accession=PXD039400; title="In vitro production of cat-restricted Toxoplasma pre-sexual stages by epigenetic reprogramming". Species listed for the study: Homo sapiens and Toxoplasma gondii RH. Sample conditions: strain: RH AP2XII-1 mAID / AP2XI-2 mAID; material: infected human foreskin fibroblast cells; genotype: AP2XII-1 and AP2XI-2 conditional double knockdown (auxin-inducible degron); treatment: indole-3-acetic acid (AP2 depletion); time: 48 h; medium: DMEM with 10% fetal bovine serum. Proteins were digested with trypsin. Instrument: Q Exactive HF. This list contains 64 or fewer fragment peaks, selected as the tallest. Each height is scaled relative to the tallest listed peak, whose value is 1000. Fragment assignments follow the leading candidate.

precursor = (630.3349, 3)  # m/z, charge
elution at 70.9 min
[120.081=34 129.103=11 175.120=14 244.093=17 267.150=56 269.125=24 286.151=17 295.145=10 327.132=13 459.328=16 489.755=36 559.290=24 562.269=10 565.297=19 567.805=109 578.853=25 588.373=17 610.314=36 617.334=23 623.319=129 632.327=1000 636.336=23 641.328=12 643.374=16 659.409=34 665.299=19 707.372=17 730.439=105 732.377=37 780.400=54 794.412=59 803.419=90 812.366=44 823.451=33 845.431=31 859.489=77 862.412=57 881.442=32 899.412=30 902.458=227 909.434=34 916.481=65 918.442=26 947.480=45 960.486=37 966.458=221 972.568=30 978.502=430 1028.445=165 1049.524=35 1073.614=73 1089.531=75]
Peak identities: y1-H2O = 129.103; b2 = 244.093; b3-H2O = 327.132; y4 = 459.328; y5 = 588.373; y6 = 659.409; y7 = 730.439; y15++ = 823.451; y8 = 859.489; b8-H2O = 899.412; y9 = 972.568; y10 = 1073.614
Peptide matches:
  DQTEDKVTLEAAEAIKK 0.90
Modified residues: none
Share of listed intensity explained: 12%
Probable co-eluting peptide: FFGDSAASM(ox)AIK (2+), giving b2 = 295.145; y5 = 565.297; y6 = 636.336; y7 = 707.372; y9 = 909.434; y10 = 966.458